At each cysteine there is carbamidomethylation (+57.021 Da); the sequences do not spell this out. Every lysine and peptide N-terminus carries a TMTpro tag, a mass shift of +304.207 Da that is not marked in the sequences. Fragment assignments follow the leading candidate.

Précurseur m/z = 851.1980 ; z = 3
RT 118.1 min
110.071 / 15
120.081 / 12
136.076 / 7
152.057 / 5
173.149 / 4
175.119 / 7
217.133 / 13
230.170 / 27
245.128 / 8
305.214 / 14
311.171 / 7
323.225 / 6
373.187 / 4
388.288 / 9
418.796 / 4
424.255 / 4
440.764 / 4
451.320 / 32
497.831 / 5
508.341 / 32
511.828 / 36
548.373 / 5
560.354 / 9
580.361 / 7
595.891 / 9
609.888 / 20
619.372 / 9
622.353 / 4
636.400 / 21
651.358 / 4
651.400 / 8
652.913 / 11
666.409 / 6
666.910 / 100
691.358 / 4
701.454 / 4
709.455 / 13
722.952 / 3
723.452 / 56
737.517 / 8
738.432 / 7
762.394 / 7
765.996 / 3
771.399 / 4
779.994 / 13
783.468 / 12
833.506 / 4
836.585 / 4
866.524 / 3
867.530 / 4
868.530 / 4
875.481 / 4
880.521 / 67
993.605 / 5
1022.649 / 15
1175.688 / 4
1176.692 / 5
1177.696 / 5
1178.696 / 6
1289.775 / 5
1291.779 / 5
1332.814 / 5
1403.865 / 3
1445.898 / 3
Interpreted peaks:
  451.320 y1
  508.341 y2
  636.400 y3
  783.468 y4
  880.521 y5
  440.764 y5^2
  993.605 y6
  737.517 b1
  836.585 b2
  418.796 b2^2
  1022.649 b4
  511.828 b4^2
  560.354 b5^2
  609.888 b6^2
  1332.814 b7
  666.910 b7^2
  1445.898 b8
  723.452 b8^2
  779.994 b9^2
  619.372 y3-NH3
  217.133 internal-PF-CO
  245.128 internal-PF
  311.171 internal-PVN
  373.187 internal-PFQ
  424.255 internal-PVNL
  120.081 Imm-F
  305.214 cleaved tag
Leading candidate: KVGEPVNLLIPFQGK (prob. 0.99)
PTMs: only the fixed ones | Formula: C101[13C]21H202N22[15N]6O29 | Error: +0.1 ppm | Protein's organism: Homo sapiens | Precursor neutral mass: 2550.572 Da

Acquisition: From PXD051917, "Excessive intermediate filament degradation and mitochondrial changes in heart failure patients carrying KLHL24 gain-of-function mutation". Species sampled: Homo sapiens. The study asks how a gain-of-function mutation in the ubiquitin ligase adaptor KLHL24 causes heart failure. It compares patient-derived induced pluripotent stem cell cardiomyocytes carrying the mutation with gene-repaired isogenic controls by TMT proteomics, and patient left ventricle tissue with control tissue by label-free proteomics. The digestion used trypsin. Mass spectrometer Orbitrap Exploris 480, fragmentation HCD.